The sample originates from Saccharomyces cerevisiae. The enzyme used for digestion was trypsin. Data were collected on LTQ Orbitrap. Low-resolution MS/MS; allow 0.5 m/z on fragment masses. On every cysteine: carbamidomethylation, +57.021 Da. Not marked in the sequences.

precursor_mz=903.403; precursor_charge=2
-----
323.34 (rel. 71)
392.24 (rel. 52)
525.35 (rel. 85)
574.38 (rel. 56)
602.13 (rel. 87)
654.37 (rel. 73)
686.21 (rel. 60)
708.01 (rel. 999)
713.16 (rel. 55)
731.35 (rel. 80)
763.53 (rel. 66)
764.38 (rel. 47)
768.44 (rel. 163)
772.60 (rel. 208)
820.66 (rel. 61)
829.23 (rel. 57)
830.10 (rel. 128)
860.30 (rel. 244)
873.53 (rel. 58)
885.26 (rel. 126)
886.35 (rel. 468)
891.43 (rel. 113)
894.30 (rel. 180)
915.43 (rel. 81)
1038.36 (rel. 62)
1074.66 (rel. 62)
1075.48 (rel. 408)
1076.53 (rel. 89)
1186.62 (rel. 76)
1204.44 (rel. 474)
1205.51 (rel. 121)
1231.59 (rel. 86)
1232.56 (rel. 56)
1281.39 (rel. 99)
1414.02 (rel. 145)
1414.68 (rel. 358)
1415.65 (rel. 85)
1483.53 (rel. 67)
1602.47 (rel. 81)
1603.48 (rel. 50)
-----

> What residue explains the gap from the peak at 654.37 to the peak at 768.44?
A gap of 114.07 fits asparagine (N), residue mass 114.04.

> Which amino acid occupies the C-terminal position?
K (lysine).

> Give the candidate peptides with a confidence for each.
FDEPIECFNESDLGK[+6.0201]
How sure: firm, 99%
Runners-up: nothing close

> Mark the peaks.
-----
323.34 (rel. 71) [y3+]
392.24 (rel. 52) [b3+]
525.35 (rel. 85) [y5+]
574.38 (rel. 56) [a5+]
602.13 (rel. 87) [?]
654.37 (rel. 73) [y6+]
686.21 (rel. 60) [?]
708.01 (rel. 999) [y12++]
713.16 (rel. 55) [?]
731.35 (rel. 80) [b6+]
763.53 (rel. 66) [y13-H2O++]
764.38 (rel. 47) [?]
768.44 (rel. 163) [y7+]
772.60 (rel. 208) [y13++]
820.66 (rel. 61) [?]
829.23 (rel. 57) [?]
830.10 (rel. 128) [y14++]
860.30 (rel. 244) [?]
873.53 (rel. 58) [b7-H2O+]
885.26 (rel. 126) [?]
886.35 (rel. 468) [?]
891.43 (rel. 113) [b7+]
894.30 (rel. 180) [precursor-H2O++]
915.43 (rel. 81) [y8+]
1038.36 (rel. 62) [b8+]
1074.66 (rel. 62) [?]
1075.48 (rel. 408) [y9+]
1076.53 (rel. 89) [y9+ iso1]
1186.62 (rel. 76) [y10-H2O+]
1204.44 (rel. 474) [y10+]
1205.51 (rel. 121) [y10+ iso1]
1231.59 (rel. 86) [?]
1232.56 (rel. 56) [?]
1281.39 (rel. 99) [b10+]
1414.02 (rel. 145) [?]
1414.68 (rel. 358) [y12+]
1415.65 (rel. 85) [y12+ iso1]
1483.53 (rel. 67) [b12+]
1602.47 (rel. 81) [?]
1603.48 (rel. 50) [?]
-----

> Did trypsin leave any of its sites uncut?
No missed sites.

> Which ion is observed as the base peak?
The signal at m/z 708.01 corresponds to y12++, namely the last 12 residues (PIECFNESDLGK), charge 2+.

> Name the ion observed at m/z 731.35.
Peak m/z 731.35 -> b6+: the first 6 residues (FDEPIE), charge 1+.

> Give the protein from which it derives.
Superoxide dismutase 1 copper chaperone (CCS1, P40202), residues 153 to 167.